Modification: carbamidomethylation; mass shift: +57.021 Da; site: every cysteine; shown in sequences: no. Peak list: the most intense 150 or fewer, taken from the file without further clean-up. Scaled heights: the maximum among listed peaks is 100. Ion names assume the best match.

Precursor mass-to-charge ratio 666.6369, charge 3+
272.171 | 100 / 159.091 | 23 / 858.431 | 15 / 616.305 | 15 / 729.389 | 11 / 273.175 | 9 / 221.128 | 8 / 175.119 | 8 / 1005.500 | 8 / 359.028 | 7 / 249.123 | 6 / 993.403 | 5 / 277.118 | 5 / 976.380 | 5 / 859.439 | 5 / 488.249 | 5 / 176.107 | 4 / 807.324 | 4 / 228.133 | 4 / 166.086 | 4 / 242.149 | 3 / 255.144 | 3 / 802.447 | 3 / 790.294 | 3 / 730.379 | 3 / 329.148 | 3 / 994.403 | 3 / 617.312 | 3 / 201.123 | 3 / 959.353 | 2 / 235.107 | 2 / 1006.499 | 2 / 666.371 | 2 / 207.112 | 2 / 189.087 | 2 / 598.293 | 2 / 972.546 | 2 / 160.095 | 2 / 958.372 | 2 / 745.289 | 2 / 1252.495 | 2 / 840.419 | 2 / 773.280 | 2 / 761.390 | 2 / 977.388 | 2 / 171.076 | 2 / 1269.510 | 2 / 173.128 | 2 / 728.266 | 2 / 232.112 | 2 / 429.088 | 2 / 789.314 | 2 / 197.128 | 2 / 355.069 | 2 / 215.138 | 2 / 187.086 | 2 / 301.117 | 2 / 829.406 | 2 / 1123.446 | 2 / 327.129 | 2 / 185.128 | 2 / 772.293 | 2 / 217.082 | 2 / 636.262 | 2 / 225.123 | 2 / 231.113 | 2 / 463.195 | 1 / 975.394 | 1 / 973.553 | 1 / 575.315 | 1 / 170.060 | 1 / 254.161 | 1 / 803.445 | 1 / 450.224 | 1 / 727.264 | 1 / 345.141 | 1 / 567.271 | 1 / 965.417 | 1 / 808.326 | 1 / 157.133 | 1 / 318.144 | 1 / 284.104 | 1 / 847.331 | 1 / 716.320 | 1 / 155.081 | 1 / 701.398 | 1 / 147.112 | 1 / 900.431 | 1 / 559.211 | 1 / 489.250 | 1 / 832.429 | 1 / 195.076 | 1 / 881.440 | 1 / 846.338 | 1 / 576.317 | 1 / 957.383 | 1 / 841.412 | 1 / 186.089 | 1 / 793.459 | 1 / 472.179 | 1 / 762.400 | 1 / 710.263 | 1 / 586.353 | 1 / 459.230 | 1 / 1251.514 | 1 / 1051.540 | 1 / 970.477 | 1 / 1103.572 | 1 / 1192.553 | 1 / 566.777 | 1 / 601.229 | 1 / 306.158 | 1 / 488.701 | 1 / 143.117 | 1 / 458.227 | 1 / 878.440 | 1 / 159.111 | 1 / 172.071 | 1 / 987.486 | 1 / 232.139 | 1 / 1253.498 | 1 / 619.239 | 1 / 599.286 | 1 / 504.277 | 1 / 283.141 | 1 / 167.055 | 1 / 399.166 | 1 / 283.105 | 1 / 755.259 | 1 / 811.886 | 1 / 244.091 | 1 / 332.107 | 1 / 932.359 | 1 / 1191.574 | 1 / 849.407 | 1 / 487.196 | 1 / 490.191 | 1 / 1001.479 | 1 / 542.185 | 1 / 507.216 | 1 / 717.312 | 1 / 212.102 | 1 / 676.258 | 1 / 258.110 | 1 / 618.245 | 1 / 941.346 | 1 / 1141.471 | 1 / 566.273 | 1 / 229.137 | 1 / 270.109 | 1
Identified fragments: 159.091 is imm(W), 160.095 is imm(W) isotope, 171.076 is internal TS-H2O, 172.071 is internal GN, 175.119 is y1, 189.087 is internal TS, 217.082 is internal TD, 221.128 is a2, 231.113 is b2-H2O, 242.149 is internal IQ, 244.091 is internal NE, 249.123 is b2, 254.161 is y2-H2O, 255.144 is y2-NH3, 272.171 is y2, 273.175 is y2 isotope, 277.118 is internal FE, 318.144 is b3-H2O, 327.129 is internal QTD-H2O, 345.141 is internal QTD, 458.227 is internal IQTD, 463.195 is internal WFE, 487.196 is internal EGNW, 488.249 is y4, 489.250 is y4 isotope, 490.191 is b5-NH3, 507.216 is b5, 598.293 is y5-H2O, 616.305 is y5, 617.312 is y5 isotope, 618.245 is b6-H2O, 619.239 is b6-NH3, 636.262 is b6, 676.258 is b7-NH3, 729.389 is y6, 789.314 is b8-H2O, 790.294 is b8-NH3, 807.324 is b8, 808.326 is b8 isotope, 840.419 is y7-H2O, 841.412 is y7-NH3, 858.431 is y7, 859.439 is y7 isotope, 965.417 is a9, 975.394 is b9-H2O, 976.380 is b9-NH3, 977.388 is b9-NH3 isotope, 987.486 is y8-H2O, 993.403 is b9, 994.403 is b9 isotope, 1005.500 is y8, 1006.499 is y8 isotope, 1123.446 is b10-NH3, 1191.574 is y9, 1251.514 is b11-H2O, 1252.495 is b11-NH3, 1253.498 is b11-NH3 isotope, 1269.510 is b11
Rank 1: FTSGNEGNWFEIQTDPR - confident
Modified residues: none; Chemical formula: C88H124N24O30; Calculated monoisotopic mass: 1996.8915 Da; Intensity explained: 72%

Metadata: The biological material was derived from Homo sapiens. Conditions of this sample: material: serum antibodies; extract: desmoglein affinity-purified (bound) fraction; method: LC-MS/MS, Q Exactive Plus. Fragmentation | HCD.